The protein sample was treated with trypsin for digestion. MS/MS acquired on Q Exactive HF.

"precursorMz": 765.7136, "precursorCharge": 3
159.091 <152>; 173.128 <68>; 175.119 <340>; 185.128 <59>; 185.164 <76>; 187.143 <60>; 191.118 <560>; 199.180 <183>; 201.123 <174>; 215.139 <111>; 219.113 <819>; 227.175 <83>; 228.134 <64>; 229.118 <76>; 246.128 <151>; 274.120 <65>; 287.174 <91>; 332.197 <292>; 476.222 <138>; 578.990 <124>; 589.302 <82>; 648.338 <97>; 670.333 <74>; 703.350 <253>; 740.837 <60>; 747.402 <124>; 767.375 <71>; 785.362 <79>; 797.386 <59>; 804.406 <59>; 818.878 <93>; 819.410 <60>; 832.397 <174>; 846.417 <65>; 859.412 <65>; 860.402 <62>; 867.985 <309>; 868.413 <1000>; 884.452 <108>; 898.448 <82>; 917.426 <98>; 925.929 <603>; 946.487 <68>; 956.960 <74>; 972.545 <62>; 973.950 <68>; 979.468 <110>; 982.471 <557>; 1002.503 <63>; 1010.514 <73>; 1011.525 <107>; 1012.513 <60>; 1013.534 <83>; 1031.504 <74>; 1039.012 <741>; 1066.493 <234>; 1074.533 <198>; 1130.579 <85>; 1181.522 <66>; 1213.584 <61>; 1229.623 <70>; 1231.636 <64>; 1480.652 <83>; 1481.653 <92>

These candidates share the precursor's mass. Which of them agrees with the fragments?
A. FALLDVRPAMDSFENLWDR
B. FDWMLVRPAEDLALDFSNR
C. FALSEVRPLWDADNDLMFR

A. Matched b and y ions by option: 18 for A, 2 for B and 6 for C.

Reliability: 0.99
Explained peaks:
mz,ion
159.091,immonium W
175.119,y1
185.128,int. AL
191.118,a2
199.180,int. LL-CO
201.123,int. LD-CO
219.113,b2
227.175,int. LL
228.134,int. NL
229.118,int. LD
332.197,b3
476.222,y3
703.350,y5
740.837,y12^2
818.878,y13^2
832.397,y6
859.412,y14-H2O^2
868.413,y14^2
925.929,y15^2
973.950,y16-NH3^2
979.468,y7
982.471,y16^2
1039.012,y17^2
1066.493,y8
1074.533,y18^2
1181.522,y9
1229.623,b11
1480.652,y12
1481.653,y12 iso1